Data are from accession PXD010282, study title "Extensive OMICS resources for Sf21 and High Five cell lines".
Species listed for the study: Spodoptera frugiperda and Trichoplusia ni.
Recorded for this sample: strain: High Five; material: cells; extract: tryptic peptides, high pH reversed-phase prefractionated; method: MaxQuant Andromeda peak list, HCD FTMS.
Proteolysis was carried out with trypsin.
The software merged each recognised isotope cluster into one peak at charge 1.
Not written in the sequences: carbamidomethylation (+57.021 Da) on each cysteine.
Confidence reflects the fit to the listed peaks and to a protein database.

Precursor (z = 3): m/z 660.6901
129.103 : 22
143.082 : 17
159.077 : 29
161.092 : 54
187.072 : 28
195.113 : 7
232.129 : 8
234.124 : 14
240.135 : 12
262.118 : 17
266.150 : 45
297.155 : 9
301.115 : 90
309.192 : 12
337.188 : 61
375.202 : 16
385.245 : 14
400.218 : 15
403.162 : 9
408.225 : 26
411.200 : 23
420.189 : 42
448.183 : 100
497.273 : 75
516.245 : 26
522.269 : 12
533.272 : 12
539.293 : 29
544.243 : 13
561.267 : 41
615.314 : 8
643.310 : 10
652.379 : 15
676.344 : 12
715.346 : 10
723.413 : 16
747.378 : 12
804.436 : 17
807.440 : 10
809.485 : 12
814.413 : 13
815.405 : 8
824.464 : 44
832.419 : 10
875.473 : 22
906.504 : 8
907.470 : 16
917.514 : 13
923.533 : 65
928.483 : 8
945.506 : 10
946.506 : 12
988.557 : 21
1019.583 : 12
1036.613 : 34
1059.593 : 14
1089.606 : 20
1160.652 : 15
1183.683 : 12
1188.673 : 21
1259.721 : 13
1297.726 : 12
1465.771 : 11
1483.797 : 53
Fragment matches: y2+ +AA at 161.092, y3+ +A at 232.129, y5+ +PA at 400.218, y6+ +P at 497.273, y10+ at 907.470, b2+ +DA at 187.072, b3+ +N at 301.115, b4+ +F at 448.183, b5+ +I at 561.267, b8+ +VTA at 832.419, b9+ +I at 945.506, b14+ at 1483.797, y2-H2O+ at 143.082, b5-NH3+ at 544.243, b6-NH3+ at 643.310, b8-H2O+ at 814.413, b9-NH3+ at 928.483, b14-H2O+ at 1465.771, a2+ at 159.077, a4+ at 420.189, a5+ at 533.272, a9+ at 917.514, internal PP at 195.113, internal NF-CO at 234.124, internal PAA at 240.135, internal NF at 262.118, internal PPA at 266.150, internal PAQ at 297.155, internal PPAA at 337.188, internal NFI at 375.202, internal IVTA at 385.245, internal PPAAA at 408.225, internal PAQN at 411.200
Best hit: DANFIVTAIKPAQNPPAAAA - 99%
Molecular formula: C89H142N24O27
Matched intensity: 62%
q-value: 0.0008
Source protein: Ice-structuring glycoprotein-like isoform X1 (LOC113507722, A0A7E5WZZ1)
Observed mass: 1979.048 Da
Cleavage: one end was not made by the enzyme